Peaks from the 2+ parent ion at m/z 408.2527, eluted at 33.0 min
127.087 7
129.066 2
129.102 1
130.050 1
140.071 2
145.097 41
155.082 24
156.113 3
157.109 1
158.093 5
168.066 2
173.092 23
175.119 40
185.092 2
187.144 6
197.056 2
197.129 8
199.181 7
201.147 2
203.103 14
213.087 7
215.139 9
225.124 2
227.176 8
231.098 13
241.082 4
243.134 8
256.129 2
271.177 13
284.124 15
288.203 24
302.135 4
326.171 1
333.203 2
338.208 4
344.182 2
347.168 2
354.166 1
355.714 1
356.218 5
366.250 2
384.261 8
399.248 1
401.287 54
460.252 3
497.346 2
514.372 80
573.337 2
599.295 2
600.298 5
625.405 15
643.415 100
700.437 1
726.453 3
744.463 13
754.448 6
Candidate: ATEILLR
Posterior probability: 0.99
Chemical formula: C36H66N10O11
Monoisotopic mass: 814.4913 Da
Share of listed intensity explained: 88%
Order not fixed by the main ion series: none
Labelled peaks: 145.097 a2, 155.082 b2-H2O, 157.109 y1-H2O, 158.093 y1-NH3, 173.092 b2, 175.119 y1, 199.181 internal IL-CO, 203.103 internal TE-CO, 213.087 internal TE-H2O, 215.139 internal EI-CO, 225.124 internal EI-H2O, 227.176 internal IL, 231.098 internal TE, 243.134 internal EI, 271.177 y2-NH3, 284.124 b3-H2O, 288.203 y2, 302.135 b3, 326.171 internal TEI-H2O, 338.208 internal EIL-H2O, 344.182 internal TEI, 356.218 internal EIL, 384.261 y3-NH3, 399.248 precursor-H2O++, 401.287 y3, 497.346 y4-NH3, 514.372 y4, 625.405 y5-H2O, 643.415 y5, 726.453 y6-H2O, 744.463 y6

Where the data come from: The study's record names Sulfurospirillum multivorans and Sulfurospirillum cavolei NBRC 109482. Recorded for this sample: material: cells; extract: crude extract, short SDS gel cleanup. Digestion protease: trypsin. The instrument was Orbitrap Fusion, and the fragmentation method was HCD.